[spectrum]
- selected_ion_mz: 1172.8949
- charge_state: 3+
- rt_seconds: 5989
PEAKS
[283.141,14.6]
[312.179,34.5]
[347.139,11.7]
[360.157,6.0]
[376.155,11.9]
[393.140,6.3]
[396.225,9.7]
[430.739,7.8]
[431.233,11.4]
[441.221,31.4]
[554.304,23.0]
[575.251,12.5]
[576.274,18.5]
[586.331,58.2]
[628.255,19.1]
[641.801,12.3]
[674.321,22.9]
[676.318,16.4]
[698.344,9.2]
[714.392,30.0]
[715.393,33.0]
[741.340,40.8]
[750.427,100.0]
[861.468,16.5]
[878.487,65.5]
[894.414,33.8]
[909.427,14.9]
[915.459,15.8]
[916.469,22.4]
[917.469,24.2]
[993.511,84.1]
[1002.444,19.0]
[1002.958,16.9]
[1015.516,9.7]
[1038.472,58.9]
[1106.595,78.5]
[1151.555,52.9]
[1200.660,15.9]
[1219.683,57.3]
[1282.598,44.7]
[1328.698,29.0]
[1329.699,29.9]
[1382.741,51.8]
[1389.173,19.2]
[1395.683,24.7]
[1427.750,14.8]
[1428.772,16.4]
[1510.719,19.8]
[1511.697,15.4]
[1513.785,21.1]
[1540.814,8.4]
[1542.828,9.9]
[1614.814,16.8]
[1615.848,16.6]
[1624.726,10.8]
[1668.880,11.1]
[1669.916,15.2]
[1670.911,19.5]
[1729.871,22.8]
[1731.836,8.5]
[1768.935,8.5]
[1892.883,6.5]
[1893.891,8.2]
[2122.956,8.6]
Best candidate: LPGQTEDPAELMLDNYDTMYLLDQPVIEHR
How sure: moderate
Lower-ranked matches: PLGQTEDPAELMLDNYDTMYLLDQPVIEHR - very weak
Observed mass: 3515.663 Da
Annotation for the leading candidate: 283.141 int. PGQ | 312.179 y2 | 360.157 int. MLD | 393.140 int. DNY | 396.225 b4 | 430.739 y7-H2O²⁺ | 431.233 y7-NH3²⁺ | 441.221 y3 | 554.304 y4 | 628.255 int. PGQTED | 741.340 b7 | 750.427 y6 | 861.468 y7-NH3 | 878.487 y7 | 909.427 b9 | 993.511 y8 | 1038.472 b10 | 1106.595 y9 | 1151.555 b11 | 1219.683 y10 | 1282.598 b12 | 1382.741 y11 | 1395.683 b13 | 1510.719 b14 | 1513.785 y12 | 1614.814 y13 | 1729.871 y14

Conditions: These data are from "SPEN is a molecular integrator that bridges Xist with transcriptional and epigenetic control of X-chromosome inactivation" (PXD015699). Source species: Mus musculus. Conditions of this sample: material: nuclear extract; extract: GFP-trap immunoprecipitate. Proteolysis: trypsin. Mass spectrometer Q Exactive HF-X, fragmentation HCD.